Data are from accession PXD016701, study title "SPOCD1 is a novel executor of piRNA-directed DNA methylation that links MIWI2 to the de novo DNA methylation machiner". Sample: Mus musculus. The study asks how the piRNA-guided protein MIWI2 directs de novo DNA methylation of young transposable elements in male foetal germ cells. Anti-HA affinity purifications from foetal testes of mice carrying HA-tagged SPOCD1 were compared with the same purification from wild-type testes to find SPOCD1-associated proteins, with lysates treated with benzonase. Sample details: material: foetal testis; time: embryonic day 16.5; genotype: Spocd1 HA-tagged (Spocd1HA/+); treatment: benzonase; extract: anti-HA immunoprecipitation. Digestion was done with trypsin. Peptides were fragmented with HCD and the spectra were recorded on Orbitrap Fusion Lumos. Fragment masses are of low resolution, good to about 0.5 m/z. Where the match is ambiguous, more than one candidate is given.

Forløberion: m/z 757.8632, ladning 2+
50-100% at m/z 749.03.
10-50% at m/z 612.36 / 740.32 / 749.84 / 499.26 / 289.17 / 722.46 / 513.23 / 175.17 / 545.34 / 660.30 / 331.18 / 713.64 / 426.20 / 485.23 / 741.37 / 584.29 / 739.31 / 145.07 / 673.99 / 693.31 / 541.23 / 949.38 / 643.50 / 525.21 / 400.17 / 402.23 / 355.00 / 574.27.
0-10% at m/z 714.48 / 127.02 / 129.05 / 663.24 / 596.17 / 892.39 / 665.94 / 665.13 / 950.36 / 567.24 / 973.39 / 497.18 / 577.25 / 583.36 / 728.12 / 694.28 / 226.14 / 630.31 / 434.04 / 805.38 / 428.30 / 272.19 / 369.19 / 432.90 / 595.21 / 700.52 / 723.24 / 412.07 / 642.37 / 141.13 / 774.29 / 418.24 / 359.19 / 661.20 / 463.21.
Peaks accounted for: 175.17 (y1+ +R) | 289.17 (y2+ +N) | 418.24 (y3+ +E) | 574.27 (y4+ +R) | 774.29 (y6+ +AE) | 545.34 (y9++ +VSE) | 673.99 (y11++ +QE) | 722.46 (y12++ +P) | 426.20 (b4+) | 525.21 (b5+ +V) | 612.36 (b6+ +S) | 272.19 (y2-NH3+) | 400.17 (y3-H2O+) | 595.21 (b6-NH3+) | 141.13 (a2+) | 584.29 (a6+) | 749.03 (precursor-H2O++)
What it could be:
- APQEVSEAERENR (99%)
Calculated mass: 1513.7121 Da
Error: -0.2 ppm
Cleavages seen: 10 of 12
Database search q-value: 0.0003
Protein match: Midasin (Mdn1, A2ANY6)